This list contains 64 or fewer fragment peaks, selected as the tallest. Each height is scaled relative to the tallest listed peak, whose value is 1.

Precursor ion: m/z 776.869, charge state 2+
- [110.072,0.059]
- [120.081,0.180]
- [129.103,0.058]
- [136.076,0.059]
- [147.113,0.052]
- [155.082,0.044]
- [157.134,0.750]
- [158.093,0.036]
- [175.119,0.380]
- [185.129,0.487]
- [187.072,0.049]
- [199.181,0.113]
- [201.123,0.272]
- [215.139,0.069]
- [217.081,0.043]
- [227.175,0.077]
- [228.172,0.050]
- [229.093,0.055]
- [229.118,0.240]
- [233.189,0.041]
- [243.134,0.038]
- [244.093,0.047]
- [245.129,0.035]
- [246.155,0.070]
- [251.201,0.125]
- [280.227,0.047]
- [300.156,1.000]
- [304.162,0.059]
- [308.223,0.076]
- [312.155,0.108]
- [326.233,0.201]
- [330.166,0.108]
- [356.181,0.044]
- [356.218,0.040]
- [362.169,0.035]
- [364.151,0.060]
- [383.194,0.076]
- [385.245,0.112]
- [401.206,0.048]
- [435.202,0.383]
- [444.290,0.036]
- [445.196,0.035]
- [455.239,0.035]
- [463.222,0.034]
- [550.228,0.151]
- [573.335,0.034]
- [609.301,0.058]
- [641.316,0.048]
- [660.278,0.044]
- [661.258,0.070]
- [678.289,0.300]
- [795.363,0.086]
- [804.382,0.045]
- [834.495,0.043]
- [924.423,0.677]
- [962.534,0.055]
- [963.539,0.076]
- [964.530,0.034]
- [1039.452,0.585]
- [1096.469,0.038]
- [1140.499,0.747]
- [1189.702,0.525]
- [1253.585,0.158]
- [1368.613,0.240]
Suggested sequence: ALDLTDFVQDMER
Estimated probability: 0.99
Chemical formula: C66H105N17O24S
Theoretical neutral mass: 1551.7239 Da
Matched intensity: 73%
Backbone bonds with an ion: 10 of 12
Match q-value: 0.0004
Taxon: Spodoptera frugiperda
Neutral mass: 1551.723 Da
Annotated peaks: 120.081: immonium F, 157.134: a2, 158.093: y1-17, 175.119: y1, 185.129: b2, 201.123: LD-28 internal, 215.139: LT internal, 217.081: TD internal, 229.118: LD internal, 244.093: QD internal, 300.156: b3, 304.162: y2, 312.155: DLT-18 internal, 330.166: DLT internal, 362.169: DFV internal, 364.151: TDF internal, 435.202: y3, 445.196: DLTD internal, 463.222: TDFV internal, 550.228: y4, 660.278: y5-18, 661.258: y5-17, 678.289: y5, 924.423: y7, 1039.452: y8, 1140.499: y9, 1253.585: y10, 1368.613: y11

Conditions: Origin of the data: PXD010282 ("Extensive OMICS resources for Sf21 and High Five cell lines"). Species in the dataset: Spodoptera frugiperda and Trichoplusia ni. Sample details: strain: Sf21; material: cells; extract: tryptic peptides, high pH reversed-phase prefractionated; method: MaxQuant Andromeda peak list, HCD FTMS. Digested with trypsin. The software merged each recognised isotope cluster into one peak at charge 1.